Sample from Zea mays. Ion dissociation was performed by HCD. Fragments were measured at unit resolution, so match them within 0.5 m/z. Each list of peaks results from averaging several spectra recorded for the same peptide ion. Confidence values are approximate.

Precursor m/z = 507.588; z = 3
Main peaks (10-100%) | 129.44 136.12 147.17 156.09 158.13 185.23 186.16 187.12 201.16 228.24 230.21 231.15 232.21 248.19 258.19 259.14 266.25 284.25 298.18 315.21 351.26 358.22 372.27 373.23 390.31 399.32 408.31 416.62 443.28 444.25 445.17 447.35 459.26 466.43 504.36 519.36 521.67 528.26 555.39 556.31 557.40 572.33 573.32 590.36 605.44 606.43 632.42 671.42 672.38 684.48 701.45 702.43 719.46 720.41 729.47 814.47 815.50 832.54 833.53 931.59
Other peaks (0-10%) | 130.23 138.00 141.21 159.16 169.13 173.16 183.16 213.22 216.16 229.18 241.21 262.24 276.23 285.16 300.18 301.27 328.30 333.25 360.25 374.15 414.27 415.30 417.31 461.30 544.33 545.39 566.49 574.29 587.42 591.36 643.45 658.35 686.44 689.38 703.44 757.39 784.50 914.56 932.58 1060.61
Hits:
1. QFNAEVLNTGYHK (0.99)
PTMs: none
Elemental formula: C68H101N19O21
Theoretical neutral mass: 1519.7419 Da
Bond coverage: 11 of 12
Peak assignments:
136.12,immonium Y
147.17,y1
248.19,a2
258.19,b2-H2O
266.25,y2-H2O
276.23,b2
284.25,y2
360.25,y6(2+)
372.27,b3-H2O
373.23,b3-NH3
374.15,b3-NH3 M+1
390.31,b3
443.28,b4-H2O
444.25,b4-NH3
445.17,b4-NH3 M+1
447.35,y3
461.30,b4
466.43,y8(2+)
504.36,y4
566.49,y10(2+)
572.33,b5-H2O
587.42,y5-H2O
590.36,b5
605.44,y5
606.43,y5 M+1
671.42,b6-H2O
672.38,b6-H2O M+1
689.38,b6
719.46,y6
720.41,y6 M+1
784.50,b7-H2O
832.54,y7
833.53,y7 M+1
914.56,y8-NH3
931.59,y8
932.58,y8 M+1
1060.61,y9